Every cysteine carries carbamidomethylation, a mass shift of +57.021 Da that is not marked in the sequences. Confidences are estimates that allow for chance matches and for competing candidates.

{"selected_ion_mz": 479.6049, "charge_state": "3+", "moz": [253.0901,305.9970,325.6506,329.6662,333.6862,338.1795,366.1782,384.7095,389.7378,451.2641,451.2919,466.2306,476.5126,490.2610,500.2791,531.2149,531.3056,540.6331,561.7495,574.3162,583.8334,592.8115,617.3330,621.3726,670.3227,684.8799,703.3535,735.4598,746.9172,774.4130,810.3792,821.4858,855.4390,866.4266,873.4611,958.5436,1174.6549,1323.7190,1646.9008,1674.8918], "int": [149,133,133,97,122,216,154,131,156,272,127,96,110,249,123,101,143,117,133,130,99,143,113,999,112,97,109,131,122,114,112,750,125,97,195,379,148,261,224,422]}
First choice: LDHLHSLGIIYR, 99%
Modifications: none
Share of listed intensity explained: 45%
Bond coverage: 9 of 11
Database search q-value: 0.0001
Neutral mass: 1435.793 Da
Termini: one end was not made by the enzyme
Order not shown by the fragments: D2-H3, Y11-R12
Interpreted peaks: 621.3726 [y5], 821.4858 [y7], 958.5436 [y8], 451.2641 [y3], 1323.7190 [y11], 338.1795 [y2], 873.4611 [b8], 366.1782 [b3], 855.4390 [b8-H2O], 703.3535 [b6]

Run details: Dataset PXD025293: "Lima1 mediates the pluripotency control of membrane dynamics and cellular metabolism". Sample from Mus musculus. The protease here was trypsin. Which instrument? timsTOF Pro. Fragment peaks have been charge-reduced to 1+ wherever their charge could be determined.